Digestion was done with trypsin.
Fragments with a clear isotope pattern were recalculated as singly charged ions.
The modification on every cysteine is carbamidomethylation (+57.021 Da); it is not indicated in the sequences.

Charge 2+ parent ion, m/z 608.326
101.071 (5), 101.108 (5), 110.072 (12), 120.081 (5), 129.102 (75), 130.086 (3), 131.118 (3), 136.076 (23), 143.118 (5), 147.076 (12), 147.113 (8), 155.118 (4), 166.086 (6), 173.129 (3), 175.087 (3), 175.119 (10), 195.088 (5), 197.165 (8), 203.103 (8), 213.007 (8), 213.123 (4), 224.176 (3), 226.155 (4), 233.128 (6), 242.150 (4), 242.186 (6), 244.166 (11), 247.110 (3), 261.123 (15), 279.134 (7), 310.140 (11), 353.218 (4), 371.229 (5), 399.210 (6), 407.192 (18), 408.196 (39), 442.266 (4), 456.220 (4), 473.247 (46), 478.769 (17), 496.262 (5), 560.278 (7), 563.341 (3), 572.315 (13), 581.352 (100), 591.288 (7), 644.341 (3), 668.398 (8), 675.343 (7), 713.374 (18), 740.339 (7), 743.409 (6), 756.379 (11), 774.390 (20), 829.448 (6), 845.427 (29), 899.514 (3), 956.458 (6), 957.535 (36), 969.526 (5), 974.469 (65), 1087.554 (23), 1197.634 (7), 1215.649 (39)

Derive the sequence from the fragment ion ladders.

A neutral mass of 1214.637 Da follows from the precursor at m/z 608.326 with charge 2+.

We read the y series from the C-terminus, starting from water plus a proton (19.018):
y1 175.119: +156.101 = R
y? 473.247: +298.128 = an unassigned stretch
y? 572.315: +99.068 = V
y? 774.390: +202.075 = possibly A + M, or D + S
y? 845.427: +71.037 = A
y? 974.469: +129.042 = E
y? 1087.554: +113.085 = L/I
Taking the last y ion from MH+ leaves 128.09 = K

b series, read from the N-terminus, beginning at a proton (1.007):
b2 242.186: +241.179 = possibly K + L/I
b3 371.229: +129.043 = E
b4 442.266: +71.037 = A
b? 644.341: +202.075 = possibly A + M, or D + S
b? 743.409: +99.068 = V

These steps get as far as KLEA(202.075 Da)V(298.128 Da)R, leaving the gaps open. Mass does not tell L from I, so L stands for either.

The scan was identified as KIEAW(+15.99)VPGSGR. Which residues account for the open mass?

The gap of 202.075 is W(+15.99), calculated 202.074.
The gap of 298.128 is PGSG, calculated 298.128.
The whole peptide comes to 1214.641 Da, against 1214.637 measured.

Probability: 0.90
Annotated peaks:
| m/z | ion |
|---|---|
| 101.108 | a1 |
| 175.119 | y1 |
| 224.176 | b2-18 |
| 242.186 | b2 |
| 353.218 | b3-18 |
| 371.229 | b3 |
| 442.266 | b4 |
| 456.220 | y5-17 |
| 473.247 | y5 |
| 572.315 | y6 |
| 644.341 | b5 |
| 743.409 | b6 |
| 756.379 | y7-18 |
| 774.390 | y7 |
| 845.427 | y8 |
| 956.458 | y9-18 |
| 974.469 | y9 |
| 1087.554 | y10 |
| 1215.649 | prec |